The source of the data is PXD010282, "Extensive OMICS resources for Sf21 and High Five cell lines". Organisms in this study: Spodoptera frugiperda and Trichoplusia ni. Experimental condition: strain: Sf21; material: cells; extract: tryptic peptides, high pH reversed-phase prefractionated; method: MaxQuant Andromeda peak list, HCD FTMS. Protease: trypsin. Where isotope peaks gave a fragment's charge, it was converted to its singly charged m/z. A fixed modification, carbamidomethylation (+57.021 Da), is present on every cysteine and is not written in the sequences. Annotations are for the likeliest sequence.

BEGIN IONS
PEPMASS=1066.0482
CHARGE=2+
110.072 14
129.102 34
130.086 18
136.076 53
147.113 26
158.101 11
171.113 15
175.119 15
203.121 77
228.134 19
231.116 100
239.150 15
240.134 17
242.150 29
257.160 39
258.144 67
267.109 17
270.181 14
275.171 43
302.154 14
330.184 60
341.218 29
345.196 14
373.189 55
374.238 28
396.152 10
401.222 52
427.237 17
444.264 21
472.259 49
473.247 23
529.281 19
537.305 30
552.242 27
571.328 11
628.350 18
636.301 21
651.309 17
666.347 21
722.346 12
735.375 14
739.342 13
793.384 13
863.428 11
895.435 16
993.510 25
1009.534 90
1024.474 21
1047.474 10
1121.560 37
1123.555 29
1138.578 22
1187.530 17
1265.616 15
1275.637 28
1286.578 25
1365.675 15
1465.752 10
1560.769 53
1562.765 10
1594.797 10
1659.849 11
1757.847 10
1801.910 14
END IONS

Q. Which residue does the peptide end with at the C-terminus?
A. The residue is lysine (K).

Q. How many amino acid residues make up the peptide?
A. Its length is 19 residues.

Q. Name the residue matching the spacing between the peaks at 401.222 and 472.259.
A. Measured gap 71.037 versus residue mass 71.037: a match to alanine (A).

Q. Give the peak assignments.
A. 231.116 = b2+, 1009.534 = y8+, 203.121 = a2+, 258.144 = y2-NH3+, 330.184 = b3+, 1560.769 = y13+, 136.076 = imm(Y), 401.222 = b4+, 472.259 = b5+, 275.171 = y2+, 257.160 = y2-H2O+, 1121.560 = y9-NH3+, 129.102 = y1-H2O+, 537.305 = y4+, 242.150 = VAA internal, 341.218 = VVAA internal, 374.238 = y3+, 1275.637 = y10+, 147.113 = y1+, 993.510 = b10+, 1138.578 = y9+, 444.264 = a5+, 666.347 = y5+, 636.301 = PFVEY internal, 228.134 = VQ internal, 628.350 = b7+, 130.086 = y1-NH3+, 267.109 = EH internal, 171.113 = VA internal, 110.072 = imm(H), 735.375 = PFVEYV internal, 270.181 = VVA internal, 1801.910 = y16+, 1659.849 = y14+, 571.328 = b6+, 1757.847 = b16+, 1465.752 = b14+, 1594.797 = b15+, 396.152 = EHE internal

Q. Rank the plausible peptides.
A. MVVAAVGVEHEPFVEYVQK (0.99)